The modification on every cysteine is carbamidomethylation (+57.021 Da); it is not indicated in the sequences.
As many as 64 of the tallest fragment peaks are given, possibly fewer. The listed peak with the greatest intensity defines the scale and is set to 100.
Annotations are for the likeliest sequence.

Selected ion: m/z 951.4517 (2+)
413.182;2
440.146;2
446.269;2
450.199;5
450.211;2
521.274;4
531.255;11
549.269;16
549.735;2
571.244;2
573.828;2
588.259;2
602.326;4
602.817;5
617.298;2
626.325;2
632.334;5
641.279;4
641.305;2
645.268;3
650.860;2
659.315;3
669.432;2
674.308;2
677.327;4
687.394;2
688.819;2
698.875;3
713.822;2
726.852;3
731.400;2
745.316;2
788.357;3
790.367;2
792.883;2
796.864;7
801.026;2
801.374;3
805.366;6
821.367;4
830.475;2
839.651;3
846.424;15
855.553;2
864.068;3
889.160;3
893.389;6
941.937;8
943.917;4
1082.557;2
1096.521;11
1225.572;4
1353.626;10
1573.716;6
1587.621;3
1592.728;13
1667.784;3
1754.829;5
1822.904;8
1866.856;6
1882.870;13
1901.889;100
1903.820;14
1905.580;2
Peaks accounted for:
450.199 b4
521.274 a5
531.255 b5-H2O
549.269 b5
632.334 y5
659.315 b6-H2O
677.327 b6
726.852 y12++
731.400 y6
788.357 b7-H2O
846.424 y7
893.389 b8
1096.521 y9
1225.572 y10
1353.626 y11
1667.784 y14
1754.829 y15
1901.889 prec
Match: FSNTVQESYDVNETLR, 99%
Monoisotopic mass: 1900.8803 Da | Matched intensity: 54% | Bonds covered: 10 of 15 | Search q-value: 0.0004 | Protein: Regulatory protein SWI4 (SWI4, P25302) | Residues: 1017-1032 | Protein's organism: Saccharomyces cerevisiae | Residues whose order the peaks leave open: N3-T4, N12-R16

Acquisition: The sample originates from Saccharomyces cerevisiae. Recorded for this sample: genotype: wild type. Peptides were generated by digestion with trypsin.